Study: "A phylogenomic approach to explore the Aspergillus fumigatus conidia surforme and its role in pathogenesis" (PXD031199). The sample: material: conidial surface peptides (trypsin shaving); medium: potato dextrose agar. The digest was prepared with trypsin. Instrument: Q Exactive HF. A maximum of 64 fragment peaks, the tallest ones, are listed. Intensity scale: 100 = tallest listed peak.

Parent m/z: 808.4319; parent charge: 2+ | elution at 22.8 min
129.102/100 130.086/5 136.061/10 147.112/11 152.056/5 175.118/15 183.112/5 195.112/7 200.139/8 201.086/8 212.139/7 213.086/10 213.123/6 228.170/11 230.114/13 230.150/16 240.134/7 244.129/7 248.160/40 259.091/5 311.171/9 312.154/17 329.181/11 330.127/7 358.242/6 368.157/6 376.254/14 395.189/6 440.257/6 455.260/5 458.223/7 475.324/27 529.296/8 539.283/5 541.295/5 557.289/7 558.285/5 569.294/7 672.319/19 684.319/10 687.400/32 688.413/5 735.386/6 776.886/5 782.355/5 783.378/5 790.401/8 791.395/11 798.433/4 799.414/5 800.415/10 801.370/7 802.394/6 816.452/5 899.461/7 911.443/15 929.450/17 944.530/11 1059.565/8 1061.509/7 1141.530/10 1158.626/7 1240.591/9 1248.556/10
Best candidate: KAEEVDKEPDVKTK 0.99
PTMs: none; Chemical formula: C69H118N18O26; Calculated monoisotopic mass: 1614.8465 Da; Mass error: +1.7 ppm; Share of listed intensity explained: 74%; Cleavages seen: 11 of 13; Order not shown by the fragments: K1-A2, P9-D10
Identified fragments: 129.102 [y1-H2O]; 130.086 [y1-NH3]; 147.112 [y1]; 183.112 [b2-NH3]; 200.139 [b2]; 201.086 [internal-AE]; 213.086 [internal-PD]; 228.170 [internal-VK]; 230.150 [y2-H2O]; 244.129 [internal-DK]; 248.160 [y2]; 259.091 [internal-EE]; 311.171 [b3-H2O]; 312.154 [b3-NH3]; 329.181 [b3]; 330.127 [internal-AEE]; 358.242 [y3-H2O]; 376.254 [y3]; 458.223 [b4]; 475.324 [y4]; 529.296 [a5]; 539.283 [b5-H2O]; 541.295 [internal-PDVKT]; 557.289 [b5]; 672.319 [b6]; 687.400 [y6]; 735.386 [b13++]; 783.378 [b7-NH3]; 798.433 [y7-H2O]; 799.414 [precursor-H2O++]; 800.415 [b7]; 816.452 [y7]; 911.443 [b8-H2O]; 929.450 [b8]; 944.530 [y8]; 1059.565 [y9]; 1141.530 [b10]; 1158.626 [y10]; 1240.591 [b11]